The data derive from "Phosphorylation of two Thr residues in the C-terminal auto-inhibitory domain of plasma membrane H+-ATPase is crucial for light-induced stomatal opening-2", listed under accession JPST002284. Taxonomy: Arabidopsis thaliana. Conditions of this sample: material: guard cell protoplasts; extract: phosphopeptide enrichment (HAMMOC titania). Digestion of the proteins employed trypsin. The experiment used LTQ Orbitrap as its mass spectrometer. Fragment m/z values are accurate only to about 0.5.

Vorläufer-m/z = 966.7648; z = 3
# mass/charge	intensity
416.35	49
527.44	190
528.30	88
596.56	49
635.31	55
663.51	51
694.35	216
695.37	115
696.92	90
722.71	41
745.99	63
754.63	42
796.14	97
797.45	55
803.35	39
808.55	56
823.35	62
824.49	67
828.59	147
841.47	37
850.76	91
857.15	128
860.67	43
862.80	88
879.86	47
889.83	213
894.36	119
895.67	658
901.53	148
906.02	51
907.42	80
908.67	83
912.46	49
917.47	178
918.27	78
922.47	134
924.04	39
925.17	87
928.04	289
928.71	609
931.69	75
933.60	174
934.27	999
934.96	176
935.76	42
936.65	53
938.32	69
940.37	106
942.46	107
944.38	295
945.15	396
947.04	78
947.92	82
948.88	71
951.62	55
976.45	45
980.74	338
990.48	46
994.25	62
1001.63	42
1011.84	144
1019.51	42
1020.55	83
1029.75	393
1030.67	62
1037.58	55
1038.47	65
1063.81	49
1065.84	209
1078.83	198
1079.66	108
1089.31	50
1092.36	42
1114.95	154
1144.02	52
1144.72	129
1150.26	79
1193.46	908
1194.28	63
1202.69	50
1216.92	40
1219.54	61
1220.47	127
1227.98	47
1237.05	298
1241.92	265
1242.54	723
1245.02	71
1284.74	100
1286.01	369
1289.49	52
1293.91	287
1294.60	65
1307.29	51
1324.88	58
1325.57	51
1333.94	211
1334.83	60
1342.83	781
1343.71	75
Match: TLNSPSAAVAVS[+79.9663]DDS[+79.9663]ESEKQSFVLTR
Probability: 50%
Lower-ranked matches: TLNSPSAAVAVS[+79.9663]DDSES[+79.9663]EKQSFVLTR - 30%; TLNSPSAAVAVS[+79.9663]DDSESEKQS[+79.9663]FVLTR - 15%
These differ only in where the modification sits.
Fragment matches, assuming the first:
y5+ 635.31
y13++ 803.35
y15++ 944.38
y17++ 1029.75
y18++ 1078.83
y19++ 1114.95
y21++ 1193.46
y22++ 1242.54
y22+++ 828.59
y23++ 1286.01
y24++ 1342.83
b4+ 416.35
b9+ 841.47
b10+ 912.46
y17-H3PO4++ 980.74
y17-H2O++ 1020.55
y21-H3PO4++ 1144.72
y24+++ or y15-H3PO4++ 895.67
parent-H3PO4+++ 934.27